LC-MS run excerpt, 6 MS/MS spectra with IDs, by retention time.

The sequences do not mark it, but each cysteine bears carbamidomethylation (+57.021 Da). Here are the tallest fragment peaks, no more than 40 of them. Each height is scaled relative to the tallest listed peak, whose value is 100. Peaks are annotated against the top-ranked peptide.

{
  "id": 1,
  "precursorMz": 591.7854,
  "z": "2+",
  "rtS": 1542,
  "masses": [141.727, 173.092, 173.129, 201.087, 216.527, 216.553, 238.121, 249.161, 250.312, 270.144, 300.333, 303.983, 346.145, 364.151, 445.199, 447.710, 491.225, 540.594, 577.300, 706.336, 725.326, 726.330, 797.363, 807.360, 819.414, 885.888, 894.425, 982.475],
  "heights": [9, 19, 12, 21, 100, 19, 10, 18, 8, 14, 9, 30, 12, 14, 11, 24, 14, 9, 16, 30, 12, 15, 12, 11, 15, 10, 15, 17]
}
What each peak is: 577.300: y6 | 706.336: y7 | 819.414: y8 | 982.475: y9 | 201.087: b2 | 364.151: b3 | 346.145: b3-H2O | 173.092: a2
Candidate peptides: {"AEYIETASGNK": "highly likely, 90%"}
Formula: C50H79N13O20 | Calculated monoisotopic mass: 1181.5564 Da | Bonds covered: 4 of 10 | Order not fixed by the main ion series: A1-E2, T6-K11

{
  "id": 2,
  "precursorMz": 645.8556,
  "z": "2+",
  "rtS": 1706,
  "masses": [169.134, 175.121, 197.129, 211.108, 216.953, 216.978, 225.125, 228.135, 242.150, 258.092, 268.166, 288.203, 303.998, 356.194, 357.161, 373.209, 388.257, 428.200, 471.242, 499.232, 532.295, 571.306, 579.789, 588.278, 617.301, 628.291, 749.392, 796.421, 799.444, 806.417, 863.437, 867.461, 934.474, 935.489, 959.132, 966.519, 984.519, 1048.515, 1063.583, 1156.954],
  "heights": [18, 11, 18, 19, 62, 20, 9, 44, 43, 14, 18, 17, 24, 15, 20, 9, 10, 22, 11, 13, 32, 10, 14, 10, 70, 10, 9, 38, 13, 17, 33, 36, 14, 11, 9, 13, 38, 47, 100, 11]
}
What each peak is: 373.209: y3 | 571.306: y5 | 796.421: y7 | 867.461: y8 | 966.519: y9 | 1063.583: y10 | 532.295: y10^2+ | 228.135: b2 | 211.108: b2-NH3 | 799.444: b8-H2O | 268.166: PVA internal
Candidate peptides: {"VQPVAPQPTPEK": "almost certain, 99%"}
Formula: C58H95N15O18 | Calculated monoisotopic mass: 1289.6980 Da | Bonds covered: 6 of 11 | Order not fixed by the main ion series: V1-Q2, P6-Q7, P8-T9, P10-K12

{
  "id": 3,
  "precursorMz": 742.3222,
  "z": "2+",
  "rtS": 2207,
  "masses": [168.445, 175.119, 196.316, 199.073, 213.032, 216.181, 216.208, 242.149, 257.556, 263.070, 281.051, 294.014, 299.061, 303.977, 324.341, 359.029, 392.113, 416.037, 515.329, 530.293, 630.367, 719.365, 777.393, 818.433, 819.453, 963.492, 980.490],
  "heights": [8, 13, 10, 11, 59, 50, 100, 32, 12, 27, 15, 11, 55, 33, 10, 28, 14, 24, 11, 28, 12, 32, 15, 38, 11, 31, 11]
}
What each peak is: 175.119: y1 | 515.329: y5 | 777.393: y7 | 963.492: y9 | 263.070: b2 | 392.113: b3 | 199.073: b2-CH4SO
Candidate peptides: {"M[+15.9949]DEESVM[+15.9949]DAGVIR": "almost certain, 99%"}
Formula: C58H98N16O25S2 | Calculated monoisotopic mass: 1482.6330 Da | Bonds covered: 6 of 12 | Order not fixed by the main ion series: M1-D2, S5-V6, M7-D8, A9-I12

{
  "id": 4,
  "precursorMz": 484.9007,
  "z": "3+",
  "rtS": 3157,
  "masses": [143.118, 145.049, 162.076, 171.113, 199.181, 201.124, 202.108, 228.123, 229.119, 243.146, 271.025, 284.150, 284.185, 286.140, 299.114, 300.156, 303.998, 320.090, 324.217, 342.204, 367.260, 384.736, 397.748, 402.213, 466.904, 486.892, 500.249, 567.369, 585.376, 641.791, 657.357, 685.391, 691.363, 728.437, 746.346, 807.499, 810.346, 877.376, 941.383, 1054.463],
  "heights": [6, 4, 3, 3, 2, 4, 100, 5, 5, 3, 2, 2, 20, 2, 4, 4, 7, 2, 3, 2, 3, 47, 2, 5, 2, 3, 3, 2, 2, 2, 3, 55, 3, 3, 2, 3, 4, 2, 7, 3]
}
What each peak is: 500.249: y4 | 810.346: y6 | 941.383: y7 | 1054.463: y8 | 641.791: y10^2+ | 171.113: b2 | 286.140: b3 | 746.346: y6-CH4SO | 143.118: a2
Candidate peptides: {"VADLLMYM[+15.9949]HSKE": "highly likely, 90%"}
Formula: C63H101N15O20S2 | Calculated monoisotopic mass: 1451.6789 Da | Bonds covered: 6 of 11 | Order not fixed by the main ion series: V1-A2, Y7-M8, H9-E12

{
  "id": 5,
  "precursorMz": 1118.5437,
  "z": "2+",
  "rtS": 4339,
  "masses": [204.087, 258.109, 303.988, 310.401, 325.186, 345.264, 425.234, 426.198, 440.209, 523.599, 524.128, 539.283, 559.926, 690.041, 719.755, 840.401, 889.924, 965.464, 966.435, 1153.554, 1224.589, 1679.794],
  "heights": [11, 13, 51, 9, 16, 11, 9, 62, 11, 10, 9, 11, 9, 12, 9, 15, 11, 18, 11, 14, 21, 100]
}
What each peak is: 965.464: y9 | 1153.554: y11 | 1224.589: y12 | 1679.794: y17 | 840.401: y17^2+ | 889.924: y18^2+ | 258.109: b3 | 440.209: b5-H2O | 539.283: b6-H2O | 325.186: VPAG internal
Candidate peptides: {"EAGISVPAGMVASTPDEAYTAAK": "highly likely, 90%"}
Formula: C96H154N24O35S | Calculated monoisotopic mass: 2235.0729 Da | Bonds covered: 6 of 22 | Order not fixed by the main ion series: E1-G3, I4-S5, P7-V11, S13-T14, P15-K23

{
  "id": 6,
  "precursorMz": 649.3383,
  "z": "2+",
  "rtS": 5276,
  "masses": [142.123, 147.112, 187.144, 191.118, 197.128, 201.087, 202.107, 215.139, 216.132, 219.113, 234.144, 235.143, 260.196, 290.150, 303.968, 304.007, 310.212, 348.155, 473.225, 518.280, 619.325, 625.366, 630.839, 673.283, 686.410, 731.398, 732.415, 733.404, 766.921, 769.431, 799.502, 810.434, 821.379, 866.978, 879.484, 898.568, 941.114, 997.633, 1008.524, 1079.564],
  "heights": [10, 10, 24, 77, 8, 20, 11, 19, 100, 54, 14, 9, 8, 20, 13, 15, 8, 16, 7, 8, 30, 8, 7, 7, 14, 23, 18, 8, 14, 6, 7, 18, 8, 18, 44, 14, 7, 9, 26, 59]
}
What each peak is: 147.112: y1 | 260.196: y2 | 518.280: y4 | 619.325: y5 | 732.415: y6 | 879.484: y7 | 1008.524: y8 | 1079.564: y9 | 219.113: b2 | 290.150: b3 | 191.118: a2 | 187.144: LT-CO internal | 197.128: LT-H2O internal | 201.087: AE internal | 215.139: LT internal | 348.155: FAE internal | 473.225: LTEE internal
Candidate peptides: {"AFAEFLTEEIK": "almost certain, 99%"}
Formula: C61H92N12O19 | Calculated monoisotopic mass: 1296.6602 Da | Bonds covered: 8 of 10 | Order not fixed by the main ion series: A1-F2

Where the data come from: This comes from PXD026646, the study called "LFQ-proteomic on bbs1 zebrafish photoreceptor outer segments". Sample from Danio rerio. Study of the role of Bbs1/BBSome in zebrafish photoreceptor outer segment protein composition. Outer segments were mechanically isolated and sucrose-gradient enriched from adult (5 month) zygotic bbs1 mutants and wild-type sibling controls (4 pooled samples each) and analysed by label-free quantitative proteomics. Protease used: trypsin. Acquisition: HCD on Q Exactive HF.